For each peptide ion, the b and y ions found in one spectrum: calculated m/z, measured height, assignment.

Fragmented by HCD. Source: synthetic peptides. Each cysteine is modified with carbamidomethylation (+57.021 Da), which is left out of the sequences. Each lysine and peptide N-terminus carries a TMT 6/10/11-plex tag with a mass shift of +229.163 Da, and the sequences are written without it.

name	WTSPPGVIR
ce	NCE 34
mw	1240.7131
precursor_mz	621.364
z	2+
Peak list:
- 175.119 80% "y1"
- 271.176 27% "y5²⁺"
- 416.250 58% "b1"
- 517.297 28% "b2"
- 604.329 63% "b3"
- 638.398 47% "y6"
- 725.430 42% "y7"
- 826.478 100% "y8"
- 855.456 44% "b6"
- 954.525 69% "b7"
- 1067.609 33% "b8"

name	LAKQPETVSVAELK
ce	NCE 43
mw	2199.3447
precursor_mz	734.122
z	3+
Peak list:
- 343.254 57% "b1"
- 376.276 100% "y1"
- 386.278 39% "b3²⁺"
- 414.291 41% "b2"
- 450.308 67% "b4²⁺"
- 489.360 63% "y2"
- 498.834 5% "b5²⁺"
- 563.355 73% "b6²⁺"
- 613.879 49% "b7²⁺"
- 618.402 28% "y3"
- 663.413 19% "b8²⁺"
- 689.440 48% "y4"
- 706.929 27% "b9²⁺"
- 756.464 6% "b10²⁺"
- 771.549 15% "b3"
- 788.508 9% "y5"
- 791.982 5% "b11²⁺"
- 856.503 4% "b12²⁺"
- 875.540 23% "y6"
- 899.608 15% "b4"
- 929.556 2% "y13²⁺"
- 974.608 5% "y7"
- 1075.656 6% "y8"
- 1125.703 2% "b6"
- 1301.751 10% "y10"

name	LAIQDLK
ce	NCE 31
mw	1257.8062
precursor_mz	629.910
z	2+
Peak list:
- 343.254 53% "b1"
- 376.276 22% "y1"
- 414.291 45% "b2"
- 489.360 100% "y2"
- 527.375 37% "b3"
- 604.387 22% "y3"
- 655.434 16% "b4"
- 732.445 41% "y4"
- 770.461 90% "b5"
- 845.529 29% "y5"
- 883.545 12% "b6"
- 916.567 57% "y6"

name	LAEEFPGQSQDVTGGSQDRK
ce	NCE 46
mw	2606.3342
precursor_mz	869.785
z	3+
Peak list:
- 266.692 13% "y2²⁺"
- 343.254 65% "b1"
- 376.276 35% "y1"
- 414.291 48% "b2"
- 488.772 2% "y7²⁺"
- 532.377 27% "y2"
- 539.296 2% "y8²⁺"
- 543.334 75% "b3"
- 588.830 8% "y9²⁺"
- 647.404 2% "y3"
- 672.377 100% "b4"
- 753.889 1% "y12²⁺"
- 819.445 34% "b5"
- 846.429 1% "y14²⁺"
- 916.498 2% "b6"
- 919.516 2% "y6"
- 973.519 3% "b7"
- 976.537 7% "y7"
- 1077.585 7% "y8"
- 1101.578 2% "b8"
- 1176.653 6% "y9"
- 1291.680 2% "y10"

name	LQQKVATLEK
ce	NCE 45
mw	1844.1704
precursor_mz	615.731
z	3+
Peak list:
- 343.254 91% "b1"
- 376.276 100% "y1"
- 471.313 72% "b2"
- 478.818 64% "b4²⁺"
- 505.318 55% "y2"
- 528.352 40% "b5²⁺"
- 563.871 40% "b6²⁺"
- 599.371 48% "b3"
- 614.395 44% "b7²⁺"
- 618.402 39% "y3"
- 623.910 11% "y7²⁺"
- 670.937 9% "b8²⁺"
- 687.940 9% "y8²⁺"
- 719.450 52% "y4"
- 735.458 12% "b9²⁺"
- 751.969 10% "y9²⁺"
- 790.487 73% "y5"
- 889.556 36% "y6"
- 956.629 12% "b4"
- 1055.698 10% "b5"
- 1126.735 5% "b6"
- 1227.782 3% "b7"
- 1246.813 3% "y7"
- 1469.909 2% "b9"
- 1502.931 2% "y9"

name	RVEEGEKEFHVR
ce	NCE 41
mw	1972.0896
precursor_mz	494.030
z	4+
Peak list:
- 175.119 100% "y1"
- 193.639 19% "b1²⁺"
- 206.127 8% "y3²⁺"
- 243.174 1% "b2²⁺"
- 274.187 23% "y2"
- 279.661 3% "y4²⁺"
- 307.695 18% "b3²⁺"
- 372.216 13% "b4²⁺"
- 386.271 6% "b1"
- 400.727 6% "b5²⁺"
- 411.246 27% "y3"
- 429.587 11% "b7³⁺"
- 465.248 16% "b6²⁺"
- 472.601 85% "b8³⁺"
- 485.340 1% "b2"
- 521.624 42% "b9³⁺"
- 522.811 18% "y6²⁺"
- 558.315 69% "y4"
- 567.310 16% "b10³⁺"
- 587.333 7% "y7²⁺"
- 614.382 4% "b3"
- 615.843 30% "y8²⁺"
- 643.877 6% "b7²⁺"
- 680.365 16% "y9²⁺"
- 687.357 25% "y5"
- 708.398 38% "b8²⁺"
- 743.425 7% "b4"
- 744.886 8% "y10²⁺"
- 781.933 19% "b9²⁺"
- 794.420 6% "y11²⁺"
- 850.462 2% "b10²⁺"
- 929.489 13% "b6"